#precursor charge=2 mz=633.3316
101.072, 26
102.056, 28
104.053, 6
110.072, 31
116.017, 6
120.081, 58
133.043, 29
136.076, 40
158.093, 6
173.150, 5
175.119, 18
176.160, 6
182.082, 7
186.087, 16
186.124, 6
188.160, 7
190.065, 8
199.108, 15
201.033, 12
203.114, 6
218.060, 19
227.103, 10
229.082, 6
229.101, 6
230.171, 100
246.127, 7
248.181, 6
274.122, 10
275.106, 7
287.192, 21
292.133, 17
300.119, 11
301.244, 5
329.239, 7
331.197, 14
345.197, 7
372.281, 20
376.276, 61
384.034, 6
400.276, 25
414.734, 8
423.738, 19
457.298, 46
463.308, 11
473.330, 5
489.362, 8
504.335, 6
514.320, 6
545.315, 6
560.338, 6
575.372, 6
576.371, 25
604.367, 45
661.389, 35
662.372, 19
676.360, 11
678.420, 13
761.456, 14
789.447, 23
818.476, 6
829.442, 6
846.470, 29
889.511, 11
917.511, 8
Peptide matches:
- [TMT6plex]-GIGFGQGAGC[Carbamidomethyl]L, 99%
PTMs: a TMT 6/10/11-plex tag on the N-terminus and carbamidomethylation on C10 | Formula: C52[13C]4H89N14[15N]O16S | Calculated monoisotopic mass: 1264.6437 Da | Cleavages seen: 9 of 10 | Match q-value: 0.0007 | Source protein: Cysteine and glycine-rich protein 3 (Csrp3, P50462) | Position in protein: 70-80 | Organism: Mus musculus | Peptide ends: one end was not made by the enzyme | Order not fixed by the main ion series: C10-L11
Explained peaks:
- Q immonium, 101.072
- F immonium, 120.081
- C(cam) immonium, 133.043
- internal-GAG, 186.087
- intact tag, 230.171
- y2-H2O, 274.122
- b1, 287.192
- y2, 292.133
- a2, 372.281
- b2, 400.276
- b3, 457.298
- a4, 576.371
- b4, 604.367
- b5, 661.389
- a6, 761.456
- b6, 789.447
- a7, 818.476
- b7-NH3, 829.442
- b7, 846.470
- a8, 889.511
- b8, 917.511

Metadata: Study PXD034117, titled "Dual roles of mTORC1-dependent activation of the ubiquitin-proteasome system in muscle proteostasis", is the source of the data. The biological material was derived from Mus musculus. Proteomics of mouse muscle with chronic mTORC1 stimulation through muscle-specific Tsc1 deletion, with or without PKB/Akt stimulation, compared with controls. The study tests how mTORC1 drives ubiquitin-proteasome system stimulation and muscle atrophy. The sample: material: skeletal muscle. Enzymatic digestion was performed using trypsin. Measured on Q Exactive HF.